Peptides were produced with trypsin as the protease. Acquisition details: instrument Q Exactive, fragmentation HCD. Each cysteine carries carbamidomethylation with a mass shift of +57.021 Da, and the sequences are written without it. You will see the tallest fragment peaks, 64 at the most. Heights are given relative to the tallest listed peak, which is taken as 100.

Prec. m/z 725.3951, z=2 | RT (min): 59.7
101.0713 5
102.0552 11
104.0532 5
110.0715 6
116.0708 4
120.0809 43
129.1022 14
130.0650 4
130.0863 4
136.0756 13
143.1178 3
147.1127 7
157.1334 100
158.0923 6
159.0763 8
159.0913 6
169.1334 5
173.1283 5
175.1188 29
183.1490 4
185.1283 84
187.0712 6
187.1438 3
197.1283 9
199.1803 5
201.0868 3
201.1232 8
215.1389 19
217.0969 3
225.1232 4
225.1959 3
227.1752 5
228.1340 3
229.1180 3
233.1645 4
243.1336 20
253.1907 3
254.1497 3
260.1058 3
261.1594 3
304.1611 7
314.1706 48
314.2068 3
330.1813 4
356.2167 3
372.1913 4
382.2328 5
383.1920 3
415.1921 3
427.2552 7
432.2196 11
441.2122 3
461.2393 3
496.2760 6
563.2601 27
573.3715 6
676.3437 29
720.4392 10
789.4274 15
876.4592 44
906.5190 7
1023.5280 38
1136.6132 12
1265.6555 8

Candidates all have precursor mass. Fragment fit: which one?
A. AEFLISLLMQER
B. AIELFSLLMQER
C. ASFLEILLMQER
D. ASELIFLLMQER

Best fit: B

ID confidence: 99%
Explained peaks: {"157.13": "a2+", "185.13": "b2+", "314.17": "b3+", "876.46": "y7+", "120.08": "imm F", "1023.53": "y8+", "676.34": "y5+", "175.12": "y1+", "563.26": "y4+", "243.13": "int(IE)", "215.14": "int(IE-CO)", "789.43": "y6+", "1136.61": "y9+", "432.22": "y3+", "102.06": "imm E", "1265.66": "y10+", "201.12": "int(SL)", "427.26": "b4+", "304.16": "y2+", "158.09": "y1-NH3+", "101.07": "imm Q", "199.18": "int(LL-CO)", "104.05": "imm M", "227.18": "int(LL)", "173.13": "int(SL-CO)", "233.16": "int(LF-CO)", "225.12": "int(IE-H2O)", "260.11": "int(MQ)", "415.19": "y3-NH3+", "261.16": "int(LF)", "314.21": "int(SLL)", "356.22": "int(IEL)"}